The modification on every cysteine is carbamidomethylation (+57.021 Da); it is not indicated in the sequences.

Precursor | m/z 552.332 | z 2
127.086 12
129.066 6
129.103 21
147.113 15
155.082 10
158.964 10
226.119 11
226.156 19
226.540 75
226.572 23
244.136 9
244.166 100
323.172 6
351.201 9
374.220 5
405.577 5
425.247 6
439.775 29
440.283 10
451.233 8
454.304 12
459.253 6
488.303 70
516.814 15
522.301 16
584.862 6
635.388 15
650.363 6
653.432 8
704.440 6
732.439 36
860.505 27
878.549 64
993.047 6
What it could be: {"AGPPQAKPIPK": "99%"}
Modifications: none | Formula: C51H86N14O13 | Calculated monoisotopic mass: 1102.6499 Da | Matched intensity: 69% | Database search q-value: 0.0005 | Precursor neutral mass: 1102.649 Da | Specificity: one end was not made by the enzyme
Peak annotations:
ion	m/z
internal GP-CO	127.09
b(2)	129.07
y(1)-H2O	129.10
y(1)	147.11
internal GP	155.08
b(3)	226.12
y(2)-H2O	226.16
y(2)	244.17
b(4)	323.17
y(8)^2	439.78
b(5)	451.23
y(4)	454.30
y(9)^2	488.30
y(10)^2	516.81
internal PPQAK	522.30
internal PQAKPI	635.39
b(7)	650.36
y(6)	653.43
b(9)	860.51
y(8)	878.55

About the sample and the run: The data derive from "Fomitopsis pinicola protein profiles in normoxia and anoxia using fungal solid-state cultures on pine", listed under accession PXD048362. The analysed material came from Fomitopsis pinicola. Enzymatic digestion was performed using trypsin. The peptides were measured on Orbitrap Exploris 480.